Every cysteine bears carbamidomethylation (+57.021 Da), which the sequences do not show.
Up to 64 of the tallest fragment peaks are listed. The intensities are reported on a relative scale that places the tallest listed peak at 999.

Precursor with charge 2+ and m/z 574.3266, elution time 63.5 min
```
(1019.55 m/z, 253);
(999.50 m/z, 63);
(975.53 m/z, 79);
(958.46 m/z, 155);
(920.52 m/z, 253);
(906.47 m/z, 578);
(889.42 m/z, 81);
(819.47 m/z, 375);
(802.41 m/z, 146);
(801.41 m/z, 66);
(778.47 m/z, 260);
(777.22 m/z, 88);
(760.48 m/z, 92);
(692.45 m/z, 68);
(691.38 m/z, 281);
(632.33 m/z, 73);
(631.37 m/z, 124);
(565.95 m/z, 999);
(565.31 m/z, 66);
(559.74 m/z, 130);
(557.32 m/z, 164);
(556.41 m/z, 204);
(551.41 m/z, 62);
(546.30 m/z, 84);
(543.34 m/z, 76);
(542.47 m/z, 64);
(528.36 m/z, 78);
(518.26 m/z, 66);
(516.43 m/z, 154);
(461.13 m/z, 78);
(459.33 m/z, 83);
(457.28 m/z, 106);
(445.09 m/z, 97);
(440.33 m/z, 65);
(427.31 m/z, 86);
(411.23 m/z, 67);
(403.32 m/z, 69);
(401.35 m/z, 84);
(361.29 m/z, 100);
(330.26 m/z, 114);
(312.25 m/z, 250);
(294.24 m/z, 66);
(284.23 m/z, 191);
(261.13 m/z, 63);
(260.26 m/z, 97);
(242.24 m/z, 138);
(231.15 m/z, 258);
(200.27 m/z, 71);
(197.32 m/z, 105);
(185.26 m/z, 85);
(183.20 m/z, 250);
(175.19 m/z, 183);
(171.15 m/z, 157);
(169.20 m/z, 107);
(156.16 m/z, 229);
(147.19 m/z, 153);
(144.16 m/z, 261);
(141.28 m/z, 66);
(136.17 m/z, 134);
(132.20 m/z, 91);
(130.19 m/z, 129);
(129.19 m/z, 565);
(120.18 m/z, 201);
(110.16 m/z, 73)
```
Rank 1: KIQFDILDR [high, 99%]
Modified residues: none; Theoretical neutral mass: 1146.6397 Da; Error: -0.9 ppm; Bonds covered: 7 of 8; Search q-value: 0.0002; Measured neutral mass: 1146.639 Da; Residues the ladder does not order: L7-D8
Ion assignments:
y1	175.19
y3	403.32
y4	516.43
y5	631.37
y6	778.47
y7	906.47
y8	1019.55
b2	242.24
y6-H2O	760.48
precursor-H2O 2+	565.31
imm(F)	120.18

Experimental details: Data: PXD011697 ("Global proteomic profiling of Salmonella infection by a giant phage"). Sample details: organism: Salmonella enterica serovar Typhimurium; material: cells; medium: M9CA medium with glucose. Protease used: trypsin. MS/MS acquired on Orbitrap Fusion Lumos. Fragments were measured at unit resolution, so match them within 0.5 m/z.